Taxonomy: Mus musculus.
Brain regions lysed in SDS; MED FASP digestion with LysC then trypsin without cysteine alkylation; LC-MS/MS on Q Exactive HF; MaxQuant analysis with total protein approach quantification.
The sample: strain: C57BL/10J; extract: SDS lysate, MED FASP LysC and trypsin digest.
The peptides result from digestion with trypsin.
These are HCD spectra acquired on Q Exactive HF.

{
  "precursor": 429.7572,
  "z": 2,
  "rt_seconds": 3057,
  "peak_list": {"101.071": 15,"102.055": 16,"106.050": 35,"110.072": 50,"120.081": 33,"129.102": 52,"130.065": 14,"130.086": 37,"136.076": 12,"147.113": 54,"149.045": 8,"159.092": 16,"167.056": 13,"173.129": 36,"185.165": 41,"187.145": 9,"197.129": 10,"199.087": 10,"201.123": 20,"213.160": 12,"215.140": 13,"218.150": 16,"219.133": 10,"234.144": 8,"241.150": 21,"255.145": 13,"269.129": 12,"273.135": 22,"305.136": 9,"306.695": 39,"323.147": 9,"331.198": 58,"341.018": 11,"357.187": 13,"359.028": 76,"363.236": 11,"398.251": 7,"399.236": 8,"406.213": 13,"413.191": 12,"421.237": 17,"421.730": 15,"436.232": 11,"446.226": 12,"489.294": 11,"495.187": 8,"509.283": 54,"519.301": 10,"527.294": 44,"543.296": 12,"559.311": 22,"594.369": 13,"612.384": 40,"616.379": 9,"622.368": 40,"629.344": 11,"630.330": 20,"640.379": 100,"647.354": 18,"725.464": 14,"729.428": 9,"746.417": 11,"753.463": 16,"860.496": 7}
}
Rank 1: EIRQLLS
ID confidence: 98%
Next best: none close
PTMs: none
Formula: C37H67N11O12
Monoisotopic mass: 857.4971 Da
Explained intensity: 32%
Cleavages seen: 5 of 6
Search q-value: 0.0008
Source protein: SEC24 homolog C, COPII coat complex component (Sec24c, G3X972)
Protein positions: 1090-1096
Species: Mus musculus
Stretches of unproven order: E1-I2
Explained peaks: 101.071 is imm Q, 102.055 is a1, 106.050 is y1, 201.123 is y2-H2O, 215.140 is a2, 219.133 is y2, 255.145 is b4-H2O++, 398.251 is internal IRQ, 399.236 is b3, 509.283 is b4-H2O, 527.294 is b4, 612.384 is a5, 616.379 is y5, 622.368 is b5-H2O, 640.379 is b5, 725.464 is a6, 753.463 is b6